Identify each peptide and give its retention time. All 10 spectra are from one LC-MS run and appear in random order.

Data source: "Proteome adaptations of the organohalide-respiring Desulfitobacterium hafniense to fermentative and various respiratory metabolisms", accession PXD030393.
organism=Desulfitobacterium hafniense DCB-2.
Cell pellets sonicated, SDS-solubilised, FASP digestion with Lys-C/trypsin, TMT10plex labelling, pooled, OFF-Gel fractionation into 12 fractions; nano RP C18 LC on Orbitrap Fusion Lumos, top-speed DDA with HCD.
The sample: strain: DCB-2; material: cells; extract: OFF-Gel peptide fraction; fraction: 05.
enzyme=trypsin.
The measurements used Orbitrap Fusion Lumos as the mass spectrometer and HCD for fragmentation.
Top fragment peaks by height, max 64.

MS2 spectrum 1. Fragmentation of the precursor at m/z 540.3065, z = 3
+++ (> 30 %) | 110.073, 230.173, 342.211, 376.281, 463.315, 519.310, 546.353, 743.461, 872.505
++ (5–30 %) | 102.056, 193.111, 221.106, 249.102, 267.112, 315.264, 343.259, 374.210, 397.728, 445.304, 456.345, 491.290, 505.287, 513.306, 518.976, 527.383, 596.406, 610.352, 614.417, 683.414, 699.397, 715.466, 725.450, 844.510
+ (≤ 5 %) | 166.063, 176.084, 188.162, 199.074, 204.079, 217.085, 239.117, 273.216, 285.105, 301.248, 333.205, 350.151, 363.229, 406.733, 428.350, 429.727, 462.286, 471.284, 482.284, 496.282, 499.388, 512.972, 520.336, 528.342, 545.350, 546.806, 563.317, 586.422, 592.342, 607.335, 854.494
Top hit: (tmt)-LLASEEHM(ox)SK(tmt)
Match confidence: secure, 99%
Could also be: none found
Ion assignments: 376.281 y1; 463.315 y2; 610.352 y3; 374.210 y4^2; 343.259 b1; 456.345 b2; 527.383 b3; 614.417 b4; 743.461 b5; 872.505 b6; 505.287 b7^2; 445.304 y2-H2O; 546.353 y3-CH4SO; 592.342 y3-H2O; 683.414 y4-CH4SO; 342.211 y4-CH4SO^2; 429.727 y5-H2O^2; 596.406 b4-H2O; 725.450 b5-H2O; 854.494 b6-H2O; 496.282 b7-H2O^2; 315.264 a1; 428.350 a2; 499.388 a3; 586.422 a4; 715.466 a5; 844.510 a6; 518.976 precursor-CH4SO^3; 199.074 int. SE-H2O; 217.085 int. SE; 239.117 int. EH-CO; 249.102 int. EH-H2O; 267.112 int. EH; 285.105 int. HM(ox); 102.056 immonium E; 110.073 immonium H; 230.173 tag ion
Eluted at 64.0 min

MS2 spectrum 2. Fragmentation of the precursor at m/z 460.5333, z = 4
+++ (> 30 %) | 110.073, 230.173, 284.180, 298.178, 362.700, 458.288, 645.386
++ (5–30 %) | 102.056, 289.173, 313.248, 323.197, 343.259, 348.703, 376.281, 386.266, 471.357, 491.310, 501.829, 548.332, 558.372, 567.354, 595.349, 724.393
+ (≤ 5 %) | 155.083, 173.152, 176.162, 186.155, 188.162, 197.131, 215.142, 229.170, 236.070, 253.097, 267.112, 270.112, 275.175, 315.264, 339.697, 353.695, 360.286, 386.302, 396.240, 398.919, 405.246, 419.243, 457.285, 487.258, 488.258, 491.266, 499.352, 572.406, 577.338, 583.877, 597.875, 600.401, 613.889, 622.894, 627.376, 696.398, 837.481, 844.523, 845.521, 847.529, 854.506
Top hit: (tmt)-LDHELK(tmt)PGDK(tmt)
Match confidence: secure, 99%
Could also be: none found
Ion assignments: 376.281 y1; 491.310 y2; 548.332 y3; 645.386 y4; 323.197 y4^2; 501.829 y5^2; 558.372 y6^2; 622.894 y7^2; 343.259 b1; 458.288 b2; 595.349 b3; 298.178 b3^2; 724.393 b4; 362.700 b4^2; 837.481 b5; 419.243 b5^2; 597.875 b6^2; 398.919 b6^3; 627.376 y4-H2O; 613.889 y7-H2O^2; 577.338 b3-H2O; 289.173 b3-H2O^2; 353.695 b4-H2O^2; 315.264 a1; 567.354 a3; 696.398 a4; 155.083 int. PG; 253.097 int. DH; 267.112 int. HE; 270.112 int. PGD; 471.357 int. LK(tmt); 600.401 int. ELK(tmt); 102.056 immonium E; 110.073 immonium H; 230.173 tag ion
Eluted at 66.7 min

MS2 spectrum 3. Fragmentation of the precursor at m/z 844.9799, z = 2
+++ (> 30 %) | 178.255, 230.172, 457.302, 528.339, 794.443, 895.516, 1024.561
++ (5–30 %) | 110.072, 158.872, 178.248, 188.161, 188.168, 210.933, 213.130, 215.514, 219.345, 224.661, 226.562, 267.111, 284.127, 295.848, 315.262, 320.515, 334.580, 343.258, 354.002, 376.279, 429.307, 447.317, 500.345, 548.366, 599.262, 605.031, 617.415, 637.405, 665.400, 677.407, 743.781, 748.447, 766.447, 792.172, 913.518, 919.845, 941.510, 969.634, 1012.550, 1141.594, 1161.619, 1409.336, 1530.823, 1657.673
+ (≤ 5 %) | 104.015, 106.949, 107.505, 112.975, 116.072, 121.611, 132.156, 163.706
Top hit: (tmt)-LNAHEFAETAK(tmt)
Match confidence: secure, 99%
Could also be: none found
Ion assignments: 376.279 y1; 447.317 y2; 548.366 y3; 677.407 y4; 748.447 y5; 895.516 y6; 1024.561 y7; 1161.619 y8; 343.258 b1; 457.302 b2; 528.339 b3; 665.400 b4; 794.443 b5; 941.510 b6; 1012.550 b7; 1141.594 b8; 315.262 a1; 429.307 a2; 500.345 a3; 637.405 a4; 766.447 a5; 913.518 a6; 267.111 int. HE; 110.072 immonium H; 230.172 tag ion
Eluted at 72.4 min

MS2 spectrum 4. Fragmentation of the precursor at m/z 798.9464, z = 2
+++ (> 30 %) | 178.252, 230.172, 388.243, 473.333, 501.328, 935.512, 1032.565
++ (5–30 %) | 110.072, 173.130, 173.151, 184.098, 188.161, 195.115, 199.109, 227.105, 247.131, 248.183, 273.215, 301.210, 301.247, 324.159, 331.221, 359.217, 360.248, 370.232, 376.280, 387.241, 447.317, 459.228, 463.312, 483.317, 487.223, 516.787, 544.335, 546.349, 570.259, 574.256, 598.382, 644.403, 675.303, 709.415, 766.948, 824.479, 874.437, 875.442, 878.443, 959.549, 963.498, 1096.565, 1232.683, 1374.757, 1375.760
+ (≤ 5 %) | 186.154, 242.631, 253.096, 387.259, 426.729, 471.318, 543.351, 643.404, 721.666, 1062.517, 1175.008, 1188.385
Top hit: (tmt)-ASLPPEYM(ox)SK(tmt)
Match confidence: secure, 99%
Could also be: none found
Ion assignments: 376.280 y1; 463.312 y2; 1096.565 y7; 301.210 b1; 388.243 b2; 501.328 b3; 598.382 b4; 824.479 b6; 546.349 y3-CH4SO; 709.415 y4-CH4SO; 935.512 y6-CH4SO; 1032.565 y7-CH4SO; 1232.683 y9-CH4SO; 370.232 b2-H2O; 483.317 b3-H2O; 273.215 a1; 360.248 a2; 473.333 a3; 766.948 precursor-CH4SO^2; 324.159 int. PPE; 487.223 int. PPEY; 230.172 tag ion
Eluted at 72.9 min

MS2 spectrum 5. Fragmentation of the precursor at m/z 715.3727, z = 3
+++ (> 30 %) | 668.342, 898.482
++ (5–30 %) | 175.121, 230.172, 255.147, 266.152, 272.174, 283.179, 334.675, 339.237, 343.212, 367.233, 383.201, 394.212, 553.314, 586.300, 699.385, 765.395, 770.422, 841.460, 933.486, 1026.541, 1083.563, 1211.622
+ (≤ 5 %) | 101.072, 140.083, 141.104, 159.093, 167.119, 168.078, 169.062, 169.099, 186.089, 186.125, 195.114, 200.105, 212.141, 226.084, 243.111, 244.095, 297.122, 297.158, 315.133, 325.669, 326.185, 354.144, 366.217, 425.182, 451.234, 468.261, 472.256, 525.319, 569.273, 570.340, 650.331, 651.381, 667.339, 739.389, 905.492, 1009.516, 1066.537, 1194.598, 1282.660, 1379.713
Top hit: (tmt)-HWDPPAQGQGAALNEAPR
Match confidence: secure, 99%
Could also be: none found
Ion assignments: 175.121 y1; 272.174 y2; 343.212 y3; 472.256 y4; 586.300 y5; 699.385 y6; 770.422 y7; 841.460 y8; 898.482 y9; 1026.541 y10; 1083.563 y11; 1211.622 y12; 1282.660 y13; 1379.713 y14; 367.233 b1; 553.314 b2; 668.342 b3; 334.675 b3^2; 765.395 b4; 383.201 b4^2; 933.486 b6; 255.147 y2-NH3; 326.185 y3-NH3; 569.273 y5-NH3; 1009.516 y10-NH3; 1066.537 y11-NH3; 1194.598 y12-NH3; 650.331 b3-H2O; 325.669 b3-H2O^2; 339.237 a1; 525.319 a2; 905.492 a6; 141.104 int. PA-CO; 167.119 int. PP-CO; 169.099 int. PA; 186.089 int. QG; 195.114 int. PP; 200.105 int. AQ; 226.084 int. NE-H2O; 243.111 int. GQG; 244.095 int. NE; 266.152 int. PPA; 297.122 int. NEA-H2O; 297.158 int. PAQ; 315.133 int. NEA; 394.212 int. PPAQ; 451.234 int. PPAQG; 101.072 immonium Q; 159.093 immonium W; 230.172 tag ion
Eluted at 68.5 min

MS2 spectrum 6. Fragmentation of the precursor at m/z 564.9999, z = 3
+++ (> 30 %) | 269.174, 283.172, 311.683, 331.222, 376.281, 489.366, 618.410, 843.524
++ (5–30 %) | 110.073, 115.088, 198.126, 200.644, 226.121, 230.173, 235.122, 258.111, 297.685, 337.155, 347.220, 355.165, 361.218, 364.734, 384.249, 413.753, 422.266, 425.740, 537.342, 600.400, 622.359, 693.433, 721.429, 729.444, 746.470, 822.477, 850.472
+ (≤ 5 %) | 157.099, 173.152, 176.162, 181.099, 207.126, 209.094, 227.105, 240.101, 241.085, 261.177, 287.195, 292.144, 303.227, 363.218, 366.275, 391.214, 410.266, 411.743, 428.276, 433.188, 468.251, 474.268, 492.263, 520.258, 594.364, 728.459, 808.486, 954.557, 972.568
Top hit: (tmt)-TPHGVEPQEIK(tmt)
Match confidence: secure, 99%
Could also be: none found
Ion assignments: 376.281 y1; 489.366 y2; 618.410 y3; 746.470 y4; 843.524 y5; 422.266 y5^2; 972.568 y6; 331.222 b1; 428.276 b2; 283.172 b3^2; 622.359 b4; 311.683 b4^2; 721.429 b5; 361.218 b5^2; 850.472 b6; 425.740 b6^2; 474.268 b7^2; 600.400 y3-H2O; 728.459 y4-H2O; 729.444 y4-NH3; 364.734 y4-H2O^2; 413.753 y5-NH3^2; 954.557 y6-H2O; 410.266 b2-H2O; 303.227 a1; 537.342 a3; 594.364 a4; 693.433 a5; 822.477 a6; 157.099 int. GV; 198.126 int. PQ-CO; 207.126 int. PH-CO; 209.094 int. EP-H2O; 226.121 int. PQ; 227.105 int. EP; 235.122 int. PH; 240.101 int. QE-H2O; 258.111 int. QE; 292.144 int. PHG; 337.155 int. EPQ-H2O; 355.165 int. EPQ; 391.214 int. PHGV; 468.251 int. PQEI; 520.258 int. PHGVE; 110.073 immonium H; 230.173 tag ion
Eluted at 63.9 min

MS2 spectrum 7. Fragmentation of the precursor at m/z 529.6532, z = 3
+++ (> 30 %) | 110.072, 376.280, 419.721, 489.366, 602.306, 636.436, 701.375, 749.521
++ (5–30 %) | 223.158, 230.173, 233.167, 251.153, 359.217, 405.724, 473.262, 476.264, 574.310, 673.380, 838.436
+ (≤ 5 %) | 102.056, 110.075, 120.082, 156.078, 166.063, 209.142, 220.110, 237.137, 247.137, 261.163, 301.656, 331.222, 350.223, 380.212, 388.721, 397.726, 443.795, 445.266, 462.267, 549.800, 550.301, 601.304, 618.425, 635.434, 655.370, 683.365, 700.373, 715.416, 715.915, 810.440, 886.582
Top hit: (tmt)-ENEVHLFLK(tmt)
Match confidence: secure, 99%
Could also be: none found
Ion assignments: 376.280 y1; 489.366 y2; 636.436 y3; 749.521 y4; 886.582 y5; 443.795 y5^2; 359.217 b1; 473.262 b2; 602.306 b3; 701.375 b4; 838.436 b5; 419.721 b5^2; 476.264 b6^2; 549.800 b7^2; 618.425 y3-H2O; 683.365 b4-H2O; 331.222 a1; 445.266 a2; 574.310 a3; 673.380 a4; 810.440 a5; 209.142 int. VH-CO; 223.158 int. HL-CO; 233.167 int. LF-CO; 237.137 int. VH; 251.153 int. HL; 261.163 int. LF; 350.223 int. VHL; 102.056 immonium E; 110.072 immonium H; 120.082 immonium F; 230.173 tag ion; 550.301 b7^2 iso1
Eluted at 86.9 min

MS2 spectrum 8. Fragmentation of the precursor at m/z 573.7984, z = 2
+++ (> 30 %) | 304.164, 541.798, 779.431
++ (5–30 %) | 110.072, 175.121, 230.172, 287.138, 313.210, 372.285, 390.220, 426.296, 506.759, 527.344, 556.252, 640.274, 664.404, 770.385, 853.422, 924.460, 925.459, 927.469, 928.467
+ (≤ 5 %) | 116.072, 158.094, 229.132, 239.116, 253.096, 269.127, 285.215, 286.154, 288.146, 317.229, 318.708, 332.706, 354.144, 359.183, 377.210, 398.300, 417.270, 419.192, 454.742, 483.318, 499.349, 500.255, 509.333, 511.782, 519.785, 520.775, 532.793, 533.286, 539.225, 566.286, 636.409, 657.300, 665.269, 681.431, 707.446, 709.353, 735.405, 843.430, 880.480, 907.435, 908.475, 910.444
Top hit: (tmt)-M(ox)LTHDER
Match confidence: secure, 99%
Could also be: none found
Ion assignments: 175.121 y1; 304.164 y2; 419.192 y3; 556.252 y4; 657.300 y5; 770.385 y6; 377.210 b1; 843.430 b5; 158.094 y1-NH3; 286.154 y2-H2O; 287.138 y2-NH3; 539.225 y4-NH3; 640.274 y5-NH3; 426.296 b2-CH4SO; 527.344 b3-CH4SO; 664.404 b4-CH4SO; 779.431 b5-CH4SO; 908.475 b6-CH4SO; 541.798 precursor-CH4SO^2; 354.144 int. THD; 110.072 immonium H; 230.172 tag ion
Eluted at 39.2 min

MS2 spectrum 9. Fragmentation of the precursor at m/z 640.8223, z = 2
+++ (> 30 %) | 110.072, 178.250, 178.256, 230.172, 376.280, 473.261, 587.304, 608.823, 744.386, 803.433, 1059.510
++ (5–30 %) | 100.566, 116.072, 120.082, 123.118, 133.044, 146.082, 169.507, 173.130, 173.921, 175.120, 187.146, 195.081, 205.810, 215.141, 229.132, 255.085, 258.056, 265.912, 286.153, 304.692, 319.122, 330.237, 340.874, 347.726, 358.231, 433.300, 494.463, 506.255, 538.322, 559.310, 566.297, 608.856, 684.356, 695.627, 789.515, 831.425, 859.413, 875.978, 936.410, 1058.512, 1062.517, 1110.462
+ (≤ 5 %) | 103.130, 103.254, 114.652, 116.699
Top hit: (tmt)-QDNPFM(ox)QR
Match confidence: secure, 99%
Could also be: none found
Ion assignments: 175.120 y1; 358.231 b1; 473.261 b2; 587.304 b3; 684.356 b4; 831.425 b5; 286.153 y2-NH3; 744.386 y6-CH4SO; 859.413 y7-CH4SO; 330.237 a1; 559.310 a3; 803.433 a5; 608.823 precursor-CH4SO^2; 120.082 immonium F; 230.172 tag ion
Eluted at 61.8 min

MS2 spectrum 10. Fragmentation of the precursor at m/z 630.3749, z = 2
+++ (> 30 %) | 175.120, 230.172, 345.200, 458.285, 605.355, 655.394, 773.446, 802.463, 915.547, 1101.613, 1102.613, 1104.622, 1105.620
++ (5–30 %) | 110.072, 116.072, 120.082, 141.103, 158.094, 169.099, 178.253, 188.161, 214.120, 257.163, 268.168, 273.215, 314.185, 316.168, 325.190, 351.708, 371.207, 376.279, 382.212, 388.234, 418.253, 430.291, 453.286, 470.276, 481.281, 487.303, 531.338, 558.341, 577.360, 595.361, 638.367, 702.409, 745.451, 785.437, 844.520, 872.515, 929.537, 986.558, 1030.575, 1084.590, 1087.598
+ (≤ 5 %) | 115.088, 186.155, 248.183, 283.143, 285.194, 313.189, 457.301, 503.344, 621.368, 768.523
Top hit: (tmt)-DIFPAVGGVR
Match confidence: secure, 99%
Could also be: none found
Ion assignments: 175.120 y1; 388.234 y4; 487.303 y5; 558.341 y6; 655.394 y7; 802.463 y8; 915.547 y9; 345.200 b1; 458.285 b2; 605.355 b3; 702.409 b4; 773.446 b5; 872.515 b6; 929.537 b7; 986.558 b8; 158.094 y1-NH3; 257.163 y2-NH3; 314.185 y3-NH3; 371.207 y4-NH3; 470.276 y5-NH3; 638.367 y7-NH3; 785.437 y8-NH3; 430.291 a2; 577.360 a3; 745.451 a5; 844.520 a6; 621.368 precursor-H2O^2; 141.103 int. PA-CO; 169.099 int. PA; 214.120 int. VGG; 268.168 int. PAV; 313.189 int. VGGV; 316.168 int. FPA; 325.190 int. PAVG; 382.212 int. PAVGG; 481.281 int. PAVGGV; 120.082 immonium F; 230.172 tag ion
Eluted at 90.9 min